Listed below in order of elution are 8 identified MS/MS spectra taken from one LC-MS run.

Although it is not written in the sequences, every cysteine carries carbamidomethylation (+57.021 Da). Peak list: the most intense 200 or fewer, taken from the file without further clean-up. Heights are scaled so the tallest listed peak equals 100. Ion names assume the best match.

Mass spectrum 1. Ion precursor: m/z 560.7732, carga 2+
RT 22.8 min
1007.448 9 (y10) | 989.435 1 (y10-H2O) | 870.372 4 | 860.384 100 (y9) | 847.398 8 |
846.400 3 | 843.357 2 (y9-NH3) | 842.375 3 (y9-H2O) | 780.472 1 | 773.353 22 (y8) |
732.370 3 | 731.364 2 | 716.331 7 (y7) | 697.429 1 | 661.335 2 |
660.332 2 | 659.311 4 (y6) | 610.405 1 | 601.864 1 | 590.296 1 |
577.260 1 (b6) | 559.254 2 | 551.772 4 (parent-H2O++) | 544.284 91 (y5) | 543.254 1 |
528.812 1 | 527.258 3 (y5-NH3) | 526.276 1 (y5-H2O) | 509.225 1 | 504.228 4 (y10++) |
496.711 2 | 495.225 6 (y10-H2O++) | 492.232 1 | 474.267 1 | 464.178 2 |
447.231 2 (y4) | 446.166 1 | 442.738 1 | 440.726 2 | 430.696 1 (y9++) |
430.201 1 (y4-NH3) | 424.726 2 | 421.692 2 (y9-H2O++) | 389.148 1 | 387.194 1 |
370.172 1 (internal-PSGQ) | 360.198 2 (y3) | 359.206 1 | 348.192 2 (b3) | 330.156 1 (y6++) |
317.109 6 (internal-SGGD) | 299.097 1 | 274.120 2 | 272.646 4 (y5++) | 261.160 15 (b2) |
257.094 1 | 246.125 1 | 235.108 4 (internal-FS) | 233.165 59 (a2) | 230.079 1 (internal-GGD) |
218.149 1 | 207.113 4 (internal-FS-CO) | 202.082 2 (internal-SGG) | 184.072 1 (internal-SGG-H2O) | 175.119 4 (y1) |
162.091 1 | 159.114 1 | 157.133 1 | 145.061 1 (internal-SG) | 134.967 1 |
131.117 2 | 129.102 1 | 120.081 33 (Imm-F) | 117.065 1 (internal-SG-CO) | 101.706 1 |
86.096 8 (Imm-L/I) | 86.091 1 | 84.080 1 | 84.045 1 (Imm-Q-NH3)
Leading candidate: LFSGGDPSGQR - 99%
Looks chimeric with: LCDAADEAVR [z=2] - 274.120 is b2; 389.148 is b3; 474.267 is y4; 660.332 is y6; 731.364 is y7; 846.400 is y8

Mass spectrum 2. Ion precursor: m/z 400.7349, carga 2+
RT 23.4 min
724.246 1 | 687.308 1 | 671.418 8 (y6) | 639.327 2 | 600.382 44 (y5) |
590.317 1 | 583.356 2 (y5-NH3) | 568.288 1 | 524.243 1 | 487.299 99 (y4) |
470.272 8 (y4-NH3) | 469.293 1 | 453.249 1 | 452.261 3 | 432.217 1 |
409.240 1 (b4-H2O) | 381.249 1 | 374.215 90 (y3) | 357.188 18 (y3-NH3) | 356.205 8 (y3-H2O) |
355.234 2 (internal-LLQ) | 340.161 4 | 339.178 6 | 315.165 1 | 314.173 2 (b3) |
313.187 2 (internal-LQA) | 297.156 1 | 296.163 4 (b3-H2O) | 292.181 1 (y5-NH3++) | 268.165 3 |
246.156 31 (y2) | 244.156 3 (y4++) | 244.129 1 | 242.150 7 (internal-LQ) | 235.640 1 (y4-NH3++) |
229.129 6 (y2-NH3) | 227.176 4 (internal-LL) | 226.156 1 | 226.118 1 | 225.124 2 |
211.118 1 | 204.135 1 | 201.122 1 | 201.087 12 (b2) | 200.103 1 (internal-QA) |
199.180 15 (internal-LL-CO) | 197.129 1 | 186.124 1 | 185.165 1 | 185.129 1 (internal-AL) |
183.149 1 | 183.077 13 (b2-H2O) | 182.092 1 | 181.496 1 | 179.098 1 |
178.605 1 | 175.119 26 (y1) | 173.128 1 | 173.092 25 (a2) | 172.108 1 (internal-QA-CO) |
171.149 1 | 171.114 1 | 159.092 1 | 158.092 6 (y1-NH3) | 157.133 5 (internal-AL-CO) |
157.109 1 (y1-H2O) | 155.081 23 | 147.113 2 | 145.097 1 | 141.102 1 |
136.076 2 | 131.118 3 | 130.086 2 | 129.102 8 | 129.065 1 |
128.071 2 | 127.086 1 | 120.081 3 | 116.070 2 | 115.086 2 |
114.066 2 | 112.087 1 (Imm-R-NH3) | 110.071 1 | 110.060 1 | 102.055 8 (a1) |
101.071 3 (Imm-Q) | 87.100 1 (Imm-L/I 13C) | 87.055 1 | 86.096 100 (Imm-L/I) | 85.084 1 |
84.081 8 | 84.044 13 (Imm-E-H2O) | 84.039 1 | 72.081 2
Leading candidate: EALLQAR - 99%

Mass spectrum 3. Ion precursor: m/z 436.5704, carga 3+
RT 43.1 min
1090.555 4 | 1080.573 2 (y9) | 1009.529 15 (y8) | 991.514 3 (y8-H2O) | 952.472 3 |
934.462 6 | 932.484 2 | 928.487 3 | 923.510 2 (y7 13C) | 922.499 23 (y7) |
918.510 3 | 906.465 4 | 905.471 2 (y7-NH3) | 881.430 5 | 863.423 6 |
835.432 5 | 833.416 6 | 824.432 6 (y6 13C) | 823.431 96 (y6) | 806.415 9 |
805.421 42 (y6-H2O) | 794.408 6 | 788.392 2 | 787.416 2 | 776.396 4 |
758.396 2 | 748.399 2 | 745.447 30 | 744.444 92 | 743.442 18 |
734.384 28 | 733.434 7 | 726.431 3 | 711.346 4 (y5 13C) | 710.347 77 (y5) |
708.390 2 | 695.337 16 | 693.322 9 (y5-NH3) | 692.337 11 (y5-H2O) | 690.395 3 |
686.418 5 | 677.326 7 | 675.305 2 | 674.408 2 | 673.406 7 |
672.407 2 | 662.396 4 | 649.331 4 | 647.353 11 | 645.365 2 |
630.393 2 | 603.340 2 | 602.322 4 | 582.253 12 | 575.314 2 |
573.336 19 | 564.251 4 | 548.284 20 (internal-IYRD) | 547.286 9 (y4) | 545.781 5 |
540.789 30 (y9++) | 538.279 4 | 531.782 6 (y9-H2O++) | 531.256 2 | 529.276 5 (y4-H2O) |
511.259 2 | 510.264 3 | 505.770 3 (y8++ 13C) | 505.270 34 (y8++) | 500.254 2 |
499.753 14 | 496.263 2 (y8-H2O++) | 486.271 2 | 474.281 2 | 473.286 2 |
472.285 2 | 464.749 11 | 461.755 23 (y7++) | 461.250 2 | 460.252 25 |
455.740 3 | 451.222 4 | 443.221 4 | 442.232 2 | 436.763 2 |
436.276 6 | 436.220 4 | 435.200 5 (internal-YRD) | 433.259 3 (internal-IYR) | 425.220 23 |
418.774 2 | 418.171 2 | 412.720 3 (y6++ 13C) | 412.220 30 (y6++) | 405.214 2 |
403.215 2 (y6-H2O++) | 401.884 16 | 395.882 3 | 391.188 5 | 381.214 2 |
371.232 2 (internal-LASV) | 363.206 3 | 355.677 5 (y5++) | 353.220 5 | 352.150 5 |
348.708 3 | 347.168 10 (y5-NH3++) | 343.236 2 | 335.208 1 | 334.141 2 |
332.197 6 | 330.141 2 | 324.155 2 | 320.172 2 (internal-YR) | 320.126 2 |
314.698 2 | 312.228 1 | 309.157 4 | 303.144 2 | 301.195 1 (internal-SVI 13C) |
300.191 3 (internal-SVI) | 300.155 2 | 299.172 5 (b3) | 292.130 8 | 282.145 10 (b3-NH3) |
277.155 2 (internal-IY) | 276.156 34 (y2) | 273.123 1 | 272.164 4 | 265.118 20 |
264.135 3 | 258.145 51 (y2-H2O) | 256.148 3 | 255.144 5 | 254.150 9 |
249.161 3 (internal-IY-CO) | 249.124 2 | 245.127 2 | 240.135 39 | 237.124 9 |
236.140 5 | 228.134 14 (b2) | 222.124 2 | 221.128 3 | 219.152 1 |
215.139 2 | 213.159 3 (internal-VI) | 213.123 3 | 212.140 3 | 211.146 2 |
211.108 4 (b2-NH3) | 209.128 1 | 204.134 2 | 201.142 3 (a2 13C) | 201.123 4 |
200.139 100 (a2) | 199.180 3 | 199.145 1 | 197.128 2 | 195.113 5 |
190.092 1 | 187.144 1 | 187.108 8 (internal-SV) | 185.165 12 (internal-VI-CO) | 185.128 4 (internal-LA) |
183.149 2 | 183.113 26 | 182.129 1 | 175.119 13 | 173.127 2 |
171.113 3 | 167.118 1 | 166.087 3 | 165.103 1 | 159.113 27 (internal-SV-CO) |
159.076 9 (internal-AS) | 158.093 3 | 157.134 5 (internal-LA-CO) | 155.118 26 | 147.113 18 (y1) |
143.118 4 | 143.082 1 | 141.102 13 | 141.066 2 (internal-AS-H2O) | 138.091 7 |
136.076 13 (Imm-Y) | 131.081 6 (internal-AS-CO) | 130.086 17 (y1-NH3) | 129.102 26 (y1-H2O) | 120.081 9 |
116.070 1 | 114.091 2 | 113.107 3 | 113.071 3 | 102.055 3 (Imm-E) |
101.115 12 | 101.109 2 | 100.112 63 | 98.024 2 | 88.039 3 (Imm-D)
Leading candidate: NLASVIYRDEK - 99%

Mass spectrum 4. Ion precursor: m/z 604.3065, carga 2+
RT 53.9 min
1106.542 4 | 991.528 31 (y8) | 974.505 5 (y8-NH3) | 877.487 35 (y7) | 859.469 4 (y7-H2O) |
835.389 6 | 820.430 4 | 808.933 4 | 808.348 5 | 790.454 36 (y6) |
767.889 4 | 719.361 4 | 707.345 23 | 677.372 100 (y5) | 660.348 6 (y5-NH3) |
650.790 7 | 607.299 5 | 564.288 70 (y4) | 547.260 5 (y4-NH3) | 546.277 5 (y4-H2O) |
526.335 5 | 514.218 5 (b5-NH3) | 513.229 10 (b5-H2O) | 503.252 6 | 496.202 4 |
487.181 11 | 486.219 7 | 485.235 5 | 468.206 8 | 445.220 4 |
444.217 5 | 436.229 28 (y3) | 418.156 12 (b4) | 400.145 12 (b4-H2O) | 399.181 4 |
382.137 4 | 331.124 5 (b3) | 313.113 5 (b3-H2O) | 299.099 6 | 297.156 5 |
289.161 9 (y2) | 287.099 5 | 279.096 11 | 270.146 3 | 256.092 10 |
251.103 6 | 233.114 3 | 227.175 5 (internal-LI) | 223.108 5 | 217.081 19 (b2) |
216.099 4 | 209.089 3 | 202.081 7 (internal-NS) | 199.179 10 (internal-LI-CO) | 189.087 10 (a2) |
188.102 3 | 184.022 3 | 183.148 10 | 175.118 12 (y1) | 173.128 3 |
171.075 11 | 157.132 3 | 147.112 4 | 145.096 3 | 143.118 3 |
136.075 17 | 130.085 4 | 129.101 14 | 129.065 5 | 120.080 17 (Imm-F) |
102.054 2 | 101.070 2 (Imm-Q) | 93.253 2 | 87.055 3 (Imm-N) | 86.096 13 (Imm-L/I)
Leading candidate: TDNSLIQFNR - 99%

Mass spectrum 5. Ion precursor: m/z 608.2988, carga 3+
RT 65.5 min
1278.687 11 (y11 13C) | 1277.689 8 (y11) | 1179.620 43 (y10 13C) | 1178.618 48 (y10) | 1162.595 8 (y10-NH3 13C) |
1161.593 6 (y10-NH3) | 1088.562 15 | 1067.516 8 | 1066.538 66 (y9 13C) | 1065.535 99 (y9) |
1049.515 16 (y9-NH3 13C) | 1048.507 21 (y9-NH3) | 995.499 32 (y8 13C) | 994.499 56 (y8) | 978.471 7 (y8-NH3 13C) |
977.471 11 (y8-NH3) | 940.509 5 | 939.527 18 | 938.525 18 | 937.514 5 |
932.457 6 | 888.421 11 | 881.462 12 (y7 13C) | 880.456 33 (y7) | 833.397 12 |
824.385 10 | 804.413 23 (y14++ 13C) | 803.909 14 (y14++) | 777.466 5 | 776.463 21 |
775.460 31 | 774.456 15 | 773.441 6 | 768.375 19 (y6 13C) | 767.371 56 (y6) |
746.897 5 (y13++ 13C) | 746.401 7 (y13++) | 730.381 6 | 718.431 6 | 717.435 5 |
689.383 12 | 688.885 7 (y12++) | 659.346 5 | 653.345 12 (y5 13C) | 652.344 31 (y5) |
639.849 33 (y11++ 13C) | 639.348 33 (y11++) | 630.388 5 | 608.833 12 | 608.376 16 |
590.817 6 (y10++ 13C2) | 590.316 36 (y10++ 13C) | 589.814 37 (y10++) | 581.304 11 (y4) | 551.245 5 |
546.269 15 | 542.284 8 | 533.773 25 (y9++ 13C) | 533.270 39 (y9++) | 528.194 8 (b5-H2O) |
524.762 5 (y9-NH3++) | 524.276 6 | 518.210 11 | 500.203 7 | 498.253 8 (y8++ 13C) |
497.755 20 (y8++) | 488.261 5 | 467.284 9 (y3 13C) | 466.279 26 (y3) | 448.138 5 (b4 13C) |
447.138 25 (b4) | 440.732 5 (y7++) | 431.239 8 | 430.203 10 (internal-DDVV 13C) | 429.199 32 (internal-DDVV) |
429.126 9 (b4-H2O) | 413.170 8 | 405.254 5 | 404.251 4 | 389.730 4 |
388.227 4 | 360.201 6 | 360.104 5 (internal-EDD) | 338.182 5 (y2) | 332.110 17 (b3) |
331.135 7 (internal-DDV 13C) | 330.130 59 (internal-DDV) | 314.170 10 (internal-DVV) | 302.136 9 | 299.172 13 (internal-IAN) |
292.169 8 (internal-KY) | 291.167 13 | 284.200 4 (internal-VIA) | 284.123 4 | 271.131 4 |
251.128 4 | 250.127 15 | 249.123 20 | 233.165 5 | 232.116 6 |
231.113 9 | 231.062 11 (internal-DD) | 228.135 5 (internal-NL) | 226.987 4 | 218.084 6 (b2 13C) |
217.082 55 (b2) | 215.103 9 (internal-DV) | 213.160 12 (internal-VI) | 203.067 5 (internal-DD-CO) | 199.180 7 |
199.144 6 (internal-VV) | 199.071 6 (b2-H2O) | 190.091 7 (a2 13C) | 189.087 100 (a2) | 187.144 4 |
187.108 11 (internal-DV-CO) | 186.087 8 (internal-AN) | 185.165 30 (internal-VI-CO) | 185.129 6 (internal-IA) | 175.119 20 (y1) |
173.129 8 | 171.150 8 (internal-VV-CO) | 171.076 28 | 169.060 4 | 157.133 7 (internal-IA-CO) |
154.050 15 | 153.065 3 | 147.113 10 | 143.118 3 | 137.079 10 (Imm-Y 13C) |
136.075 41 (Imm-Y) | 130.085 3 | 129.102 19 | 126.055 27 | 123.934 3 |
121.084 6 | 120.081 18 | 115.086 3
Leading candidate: SEDDVVIANLDADKYR - 99%
Looks chimeric with: GKM(ox)CALFINDLDAGAGR [z=3] - 360.201 is y4; 431.239 is y5; 546.269 is y6; 659.346 is y7; 824.385 is b7; 888.421 is y9

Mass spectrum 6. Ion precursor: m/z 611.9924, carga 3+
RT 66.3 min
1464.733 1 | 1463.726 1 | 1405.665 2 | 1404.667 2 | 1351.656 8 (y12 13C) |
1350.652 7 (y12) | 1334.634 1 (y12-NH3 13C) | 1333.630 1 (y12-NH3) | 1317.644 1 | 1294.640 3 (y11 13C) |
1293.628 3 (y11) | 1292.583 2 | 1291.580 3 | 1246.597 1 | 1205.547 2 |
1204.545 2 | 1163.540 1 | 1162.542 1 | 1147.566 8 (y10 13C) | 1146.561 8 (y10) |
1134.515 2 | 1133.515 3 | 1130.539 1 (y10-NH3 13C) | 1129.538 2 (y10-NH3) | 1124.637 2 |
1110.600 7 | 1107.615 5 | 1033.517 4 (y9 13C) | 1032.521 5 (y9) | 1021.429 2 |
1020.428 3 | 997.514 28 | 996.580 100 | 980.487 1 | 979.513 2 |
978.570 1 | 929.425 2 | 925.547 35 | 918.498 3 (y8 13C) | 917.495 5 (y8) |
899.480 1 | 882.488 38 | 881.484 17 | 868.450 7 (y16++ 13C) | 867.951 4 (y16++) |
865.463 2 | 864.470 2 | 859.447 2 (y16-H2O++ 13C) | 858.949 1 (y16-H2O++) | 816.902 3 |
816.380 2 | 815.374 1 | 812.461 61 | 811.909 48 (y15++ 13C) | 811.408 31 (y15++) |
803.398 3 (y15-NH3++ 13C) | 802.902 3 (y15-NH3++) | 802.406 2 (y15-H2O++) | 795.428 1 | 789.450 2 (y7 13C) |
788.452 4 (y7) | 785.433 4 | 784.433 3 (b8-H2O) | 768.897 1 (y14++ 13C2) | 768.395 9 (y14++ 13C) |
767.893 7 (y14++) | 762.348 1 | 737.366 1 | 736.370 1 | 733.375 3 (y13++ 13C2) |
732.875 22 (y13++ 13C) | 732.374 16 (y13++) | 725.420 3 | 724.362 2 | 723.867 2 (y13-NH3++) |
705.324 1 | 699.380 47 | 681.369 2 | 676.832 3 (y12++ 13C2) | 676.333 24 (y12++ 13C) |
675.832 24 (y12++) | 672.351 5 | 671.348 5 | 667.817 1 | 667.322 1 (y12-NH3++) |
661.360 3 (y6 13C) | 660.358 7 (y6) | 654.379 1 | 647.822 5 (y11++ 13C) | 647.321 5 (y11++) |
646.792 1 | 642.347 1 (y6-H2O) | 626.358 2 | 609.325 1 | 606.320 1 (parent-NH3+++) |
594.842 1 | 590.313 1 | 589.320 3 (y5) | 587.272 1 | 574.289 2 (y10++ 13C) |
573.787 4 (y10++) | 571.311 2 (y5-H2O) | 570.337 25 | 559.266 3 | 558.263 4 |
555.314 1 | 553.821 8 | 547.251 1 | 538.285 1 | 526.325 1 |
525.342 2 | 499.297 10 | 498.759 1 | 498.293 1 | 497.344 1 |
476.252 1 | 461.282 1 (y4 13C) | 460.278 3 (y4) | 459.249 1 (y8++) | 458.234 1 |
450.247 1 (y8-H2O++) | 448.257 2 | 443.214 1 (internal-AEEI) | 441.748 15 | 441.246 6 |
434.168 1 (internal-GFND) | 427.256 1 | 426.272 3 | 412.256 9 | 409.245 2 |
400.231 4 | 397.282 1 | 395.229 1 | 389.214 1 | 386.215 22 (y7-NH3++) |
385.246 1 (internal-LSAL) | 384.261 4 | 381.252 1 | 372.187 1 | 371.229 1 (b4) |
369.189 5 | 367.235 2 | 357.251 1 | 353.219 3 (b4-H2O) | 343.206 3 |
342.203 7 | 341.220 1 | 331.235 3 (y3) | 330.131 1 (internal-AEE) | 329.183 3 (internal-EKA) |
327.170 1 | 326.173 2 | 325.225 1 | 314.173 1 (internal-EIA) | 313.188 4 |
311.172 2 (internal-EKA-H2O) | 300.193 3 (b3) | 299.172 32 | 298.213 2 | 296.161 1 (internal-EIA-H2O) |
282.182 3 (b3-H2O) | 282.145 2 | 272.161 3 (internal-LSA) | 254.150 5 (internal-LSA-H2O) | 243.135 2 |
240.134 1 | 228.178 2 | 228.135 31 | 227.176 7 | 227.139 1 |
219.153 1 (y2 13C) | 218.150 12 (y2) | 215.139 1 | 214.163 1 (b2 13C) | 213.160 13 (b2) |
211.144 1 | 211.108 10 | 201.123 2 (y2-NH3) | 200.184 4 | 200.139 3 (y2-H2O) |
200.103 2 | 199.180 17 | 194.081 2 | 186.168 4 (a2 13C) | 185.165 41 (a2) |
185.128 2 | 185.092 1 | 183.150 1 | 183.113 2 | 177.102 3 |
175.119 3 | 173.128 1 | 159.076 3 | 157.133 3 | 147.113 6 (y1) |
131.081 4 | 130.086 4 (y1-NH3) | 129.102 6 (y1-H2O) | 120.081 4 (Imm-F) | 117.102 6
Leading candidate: VLSALGFNDEKAEEIAK - 99%

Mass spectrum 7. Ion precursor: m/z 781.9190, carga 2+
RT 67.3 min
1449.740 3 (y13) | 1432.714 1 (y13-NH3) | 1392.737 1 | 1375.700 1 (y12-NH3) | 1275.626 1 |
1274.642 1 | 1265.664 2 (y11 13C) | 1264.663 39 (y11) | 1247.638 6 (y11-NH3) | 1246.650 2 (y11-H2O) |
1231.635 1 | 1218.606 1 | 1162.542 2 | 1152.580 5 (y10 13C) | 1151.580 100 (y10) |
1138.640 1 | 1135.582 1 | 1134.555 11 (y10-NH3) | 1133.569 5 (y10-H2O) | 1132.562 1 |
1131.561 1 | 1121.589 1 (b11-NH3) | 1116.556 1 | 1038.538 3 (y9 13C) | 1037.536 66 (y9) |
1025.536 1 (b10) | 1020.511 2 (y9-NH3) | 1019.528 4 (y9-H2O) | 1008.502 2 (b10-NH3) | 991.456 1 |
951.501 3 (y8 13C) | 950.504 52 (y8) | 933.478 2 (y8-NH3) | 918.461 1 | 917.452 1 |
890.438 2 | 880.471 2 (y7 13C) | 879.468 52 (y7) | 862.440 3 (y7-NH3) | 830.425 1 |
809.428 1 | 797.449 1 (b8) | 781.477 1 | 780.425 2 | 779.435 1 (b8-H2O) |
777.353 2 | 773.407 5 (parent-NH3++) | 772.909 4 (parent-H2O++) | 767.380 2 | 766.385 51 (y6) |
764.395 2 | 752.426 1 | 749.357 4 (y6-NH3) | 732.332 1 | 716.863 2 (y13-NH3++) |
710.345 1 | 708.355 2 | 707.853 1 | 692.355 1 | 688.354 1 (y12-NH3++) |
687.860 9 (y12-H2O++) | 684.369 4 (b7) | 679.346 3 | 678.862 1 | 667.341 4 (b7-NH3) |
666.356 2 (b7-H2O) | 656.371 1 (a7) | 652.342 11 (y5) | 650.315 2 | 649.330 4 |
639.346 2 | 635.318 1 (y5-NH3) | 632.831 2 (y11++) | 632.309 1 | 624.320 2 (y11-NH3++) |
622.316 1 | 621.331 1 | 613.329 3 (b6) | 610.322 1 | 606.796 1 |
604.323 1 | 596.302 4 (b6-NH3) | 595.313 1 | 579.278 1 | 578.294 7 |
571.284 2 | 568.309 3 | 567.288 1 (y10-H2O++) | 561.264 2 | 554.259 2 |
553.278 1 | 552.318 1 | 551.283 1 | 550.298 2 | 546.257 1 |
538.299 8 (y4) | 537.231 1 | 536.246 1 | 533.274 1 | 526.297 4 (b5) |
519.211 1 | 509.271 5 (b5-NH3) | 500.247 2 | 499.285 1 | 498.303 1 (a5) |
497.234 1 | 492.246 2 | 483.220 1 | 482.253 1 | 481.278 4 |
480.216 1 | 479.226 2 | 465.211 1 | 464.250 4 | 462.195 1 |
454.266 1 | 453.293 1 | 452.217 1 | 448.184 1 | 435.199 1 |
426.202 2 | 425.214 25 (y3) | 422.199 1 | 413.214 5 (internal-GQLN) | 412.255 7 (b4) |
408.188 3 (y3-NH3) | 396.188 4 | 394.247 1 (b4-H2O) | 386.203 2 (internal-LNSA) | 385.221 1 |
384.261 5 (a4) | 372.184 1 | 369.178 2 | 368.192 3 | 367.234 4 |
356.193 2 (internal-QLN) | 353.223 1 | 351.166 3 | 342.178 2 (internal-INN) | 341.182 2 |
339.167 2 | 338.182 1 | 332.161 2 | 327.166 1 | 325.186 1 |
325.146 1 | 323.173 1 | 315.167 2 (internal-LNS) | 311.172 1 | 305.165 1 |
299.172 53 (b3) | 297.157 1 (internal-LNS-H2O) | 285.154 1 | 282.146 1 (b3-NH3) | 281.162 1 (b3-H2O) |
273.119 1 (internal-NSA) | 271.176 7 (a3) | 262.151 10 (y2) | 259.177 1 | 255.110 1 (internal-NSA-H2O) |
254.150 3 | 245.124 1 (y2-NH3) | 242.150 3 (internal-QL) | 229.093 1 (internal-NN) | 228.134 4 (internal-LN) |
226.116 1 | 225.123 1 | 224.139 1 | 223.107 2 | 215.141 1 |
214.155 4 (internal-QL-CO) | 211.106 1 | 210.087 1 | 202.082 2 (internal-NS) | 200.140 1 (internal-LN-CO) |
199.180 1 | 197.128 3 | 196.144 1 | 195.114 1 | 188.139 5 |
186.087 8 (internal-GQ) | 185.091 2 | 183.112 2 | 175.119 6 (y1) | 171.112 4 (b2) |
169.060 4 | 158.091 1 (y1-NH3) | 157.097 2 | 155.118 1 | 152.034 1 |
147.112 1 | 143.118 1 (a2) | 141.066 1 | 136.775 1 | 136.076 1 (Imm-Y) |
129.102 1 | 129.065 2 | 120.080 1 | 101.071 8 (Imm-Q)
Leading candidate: IGQLNSAINNIYSR - 99%

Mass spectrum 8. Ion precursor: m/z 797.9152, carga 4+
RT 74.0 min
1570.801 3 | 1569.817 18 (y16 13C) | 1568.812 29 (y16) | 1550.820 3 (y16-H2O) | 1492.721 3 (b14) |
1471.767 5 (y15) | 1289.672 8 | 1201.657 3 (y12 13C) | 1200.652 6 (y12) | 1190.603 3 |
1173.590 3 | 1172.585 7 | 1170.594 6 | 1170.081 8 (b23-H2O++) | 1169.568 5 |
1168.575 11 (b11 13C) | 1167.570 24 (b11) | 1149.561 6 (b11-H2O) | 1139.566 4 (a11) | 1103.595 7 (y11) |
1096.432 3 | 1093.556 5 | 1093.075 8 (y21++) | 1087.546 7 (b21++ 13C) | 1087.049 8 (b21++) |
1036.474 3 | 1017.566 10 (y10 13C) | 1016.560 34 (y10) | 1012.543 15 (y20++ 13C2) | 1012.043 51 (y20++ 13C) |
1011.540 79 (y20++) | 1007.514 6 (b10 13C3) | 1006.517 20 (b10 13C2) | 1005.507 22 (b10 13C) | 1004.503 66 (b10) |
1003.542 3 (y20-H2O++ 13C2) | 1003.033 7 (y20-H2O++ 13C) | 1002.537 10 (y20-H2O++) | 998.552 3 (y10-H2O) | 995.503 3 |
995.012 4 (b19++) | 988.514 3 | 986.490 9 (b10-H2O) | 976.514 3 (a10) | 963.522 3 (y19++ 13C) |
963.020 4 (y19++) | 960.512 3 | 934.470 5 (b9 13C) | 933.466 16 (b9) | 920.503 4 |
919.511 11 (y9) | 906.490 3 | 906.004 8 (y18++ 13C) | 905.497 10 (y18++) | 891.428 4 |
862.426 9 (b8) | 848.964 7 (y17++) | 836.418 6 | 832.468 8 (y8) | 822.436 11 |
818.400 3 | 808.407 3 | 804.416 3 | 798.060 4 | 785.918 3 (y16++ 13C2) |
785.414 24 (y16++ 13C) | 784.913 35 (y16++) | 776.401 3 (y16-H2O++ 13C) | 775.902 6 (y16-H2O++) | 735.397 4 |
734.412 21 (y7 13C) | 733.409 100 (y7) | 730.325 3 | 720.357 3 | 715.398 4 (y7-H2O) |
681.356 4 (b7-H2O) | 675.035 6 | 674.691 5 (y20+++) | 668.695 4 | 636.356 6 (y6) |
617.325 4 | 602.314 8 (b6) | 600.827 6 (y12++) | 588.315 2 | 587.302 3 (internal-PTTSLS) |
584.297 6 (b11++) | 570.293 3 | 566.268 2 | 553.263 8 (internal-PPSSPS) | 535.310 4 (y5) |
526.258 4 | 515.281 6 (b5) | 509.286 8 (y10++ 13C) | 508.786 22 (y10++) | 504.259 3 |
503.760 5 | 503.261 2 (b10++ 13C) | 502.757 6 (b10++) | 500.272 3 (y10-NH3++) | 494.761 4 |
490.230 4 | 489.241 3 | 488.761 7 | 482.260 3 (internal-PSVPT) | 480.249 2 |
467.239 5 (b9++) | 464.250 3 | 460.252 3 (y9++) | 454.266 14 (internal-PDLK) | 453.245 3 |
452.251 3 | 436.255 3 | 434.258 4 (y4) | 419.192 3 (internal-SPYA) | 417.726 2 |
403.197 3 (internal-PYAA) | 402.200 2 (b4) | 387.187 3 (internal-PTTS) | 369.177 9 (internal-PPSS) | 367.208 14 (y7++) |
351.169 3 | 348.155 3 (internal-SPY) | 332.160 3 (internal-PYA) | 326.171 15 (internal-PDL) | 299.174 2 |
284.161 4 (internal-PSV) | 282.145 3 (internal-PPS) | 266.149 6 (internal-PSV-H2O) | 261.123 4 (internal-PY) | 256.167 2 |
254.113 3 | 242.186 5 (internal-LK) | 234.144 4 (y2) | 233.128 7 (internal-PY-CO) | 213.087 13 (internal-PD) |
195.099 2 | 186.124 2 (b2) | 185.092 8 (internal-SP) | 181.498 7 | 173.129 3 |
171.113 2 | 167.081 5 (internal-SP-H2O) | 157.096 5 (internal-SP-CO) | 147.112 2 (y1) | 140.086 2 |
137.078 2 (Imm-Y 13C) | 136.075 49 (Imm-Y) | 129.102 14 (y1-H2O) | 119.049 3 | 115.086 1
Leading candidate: GKESLSPYAAYPDLKPPSSPSPSVPTTSLSK - 99%

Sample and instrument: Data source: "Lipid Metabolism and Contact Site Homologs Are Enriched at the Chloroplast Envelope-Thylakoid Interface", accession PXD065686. The sample comes from Lathyrus oleraceus. Experimental condition: material: chloroplast membrane fraction; extract: sucrose gradient membrane fraction, in-gel tryptic digest. Protein digestion was performed with trypsin. Measured on Orbitrap Eclipse.